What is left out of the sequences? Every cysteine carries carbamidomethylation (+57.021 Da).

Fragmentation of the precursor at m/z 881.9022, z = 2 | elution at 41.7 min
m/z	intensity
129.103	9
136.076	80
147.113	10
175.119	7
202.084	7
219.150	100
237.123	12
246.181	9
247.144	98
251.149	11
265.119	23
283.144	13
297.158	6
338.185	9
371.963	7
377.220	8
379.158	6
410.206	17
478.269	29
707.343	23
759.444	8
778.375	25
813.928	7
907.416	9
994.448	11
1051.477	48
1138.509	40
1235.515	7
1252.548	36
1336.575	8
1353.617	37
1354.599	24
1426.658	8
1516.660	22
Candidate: VFYTNSGSEANDTMVK (99%)
Formula: C75H115N19O28S; Precursor error: +1.1 ppm; Intensity explained: 87%; Bond coverage: 13 of 15; Protein: Aminotransferase (Pden_3984, A1B956); Residues: 111-126; Taxon: Paracoccus denitrificans; Precursor neutral mass: 1761.790 Da; Residues the ladder does not order: V1-F2, N11-D12
Annotation: 147.113 y1, 246.181 y2, 377.220 y3, 478.269 y4, 707.343 y6, 778.375 y7, 907.416 y8, 994.448 y9, 1051.477 y10, 1138.509 y11, 1252.548 y12, 1353.617 y13, 1516.660 y14, 247.144 b2, 410.206 b3, 129.103 y1-18, 1235.515 y12-17, 1336.575 y13-17, 219.150 a2, 202.084 internal-NS, 237.123 internal-YT-28, 265.119 internal-YT, 379.158 internal-YTN, 136.076 immonium Y

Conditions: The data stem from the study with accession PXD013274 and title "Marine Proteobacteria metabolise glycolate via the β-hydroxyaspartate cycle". The biological material was derived from Paracoccus denitrificans PD1222. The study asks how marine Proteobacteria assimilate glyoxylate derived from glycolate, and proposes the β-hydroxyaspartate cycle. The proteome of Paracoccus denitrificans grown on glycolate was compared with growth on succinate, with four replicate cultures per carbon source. Conditions of this sample: strain: PD1222; material: cells; time: mid-exponential phase; extract: SDS lysate, tryptic peptides (SP3). Peptides were produced with trypsin as the protease. The instrument was Q Exactive.